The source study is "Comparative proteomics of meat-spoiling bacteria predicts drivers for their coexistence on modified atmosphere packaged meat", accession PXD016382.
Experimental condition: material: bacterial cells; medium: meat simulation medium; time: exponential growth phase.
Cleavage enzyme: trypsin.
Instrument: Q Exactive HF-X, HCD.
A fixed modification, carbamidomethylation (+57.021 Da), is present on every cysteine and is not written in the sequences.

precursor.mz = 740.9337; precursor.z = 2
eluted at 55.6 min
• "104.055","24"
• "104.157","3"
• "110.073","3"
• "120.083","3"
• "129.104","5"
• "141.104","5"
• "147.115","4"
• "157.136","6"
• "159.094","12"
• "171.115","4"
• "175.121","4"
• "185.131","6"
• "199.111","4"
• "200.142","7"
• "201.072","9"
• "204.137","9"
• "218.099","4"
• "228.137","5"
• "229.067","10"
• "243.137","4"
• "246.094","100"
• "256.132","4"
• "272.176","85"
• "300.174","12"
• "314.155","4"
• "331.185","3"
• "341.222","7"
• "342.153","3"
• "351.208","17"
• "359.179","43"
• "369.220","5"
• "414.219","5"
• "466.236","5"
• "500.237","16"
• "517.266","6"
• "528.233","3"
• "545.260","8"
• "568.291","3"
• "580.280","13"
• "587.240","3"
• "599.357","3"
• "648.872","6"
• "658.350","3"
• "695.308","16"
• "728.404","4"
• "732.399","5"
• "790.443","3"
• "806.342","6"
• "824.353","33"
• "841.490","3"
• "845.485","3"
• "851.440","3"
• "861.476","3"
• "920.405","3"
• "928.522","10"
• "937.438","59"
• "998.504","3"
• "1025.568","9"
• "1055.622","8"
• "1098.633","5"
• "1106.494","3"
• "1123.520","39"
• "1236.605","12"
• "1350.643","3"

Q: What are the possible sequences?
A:
- LAPTGISLEVIDPR [0.99]

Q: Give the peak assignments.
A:
y2	272.176
y8	928.522
b2	185.131
a2	157.136
y12++	648.872
y10	1098.633
y1	175.121
y6	728.404
y7	841.490
y5	599.357
Likely interfering peptide: MNLWLEDNDFGK (2+), giving y1 147.115, y2 204.137, b2 246.094, y3 351.208, b3 359.179, y4 466.236, b4 545.260, y5 580.280, b5 658.350, y6 695.308, y7 824.353, y8 937.438, y9 1123.520, y10 1236.605, y11 1350.643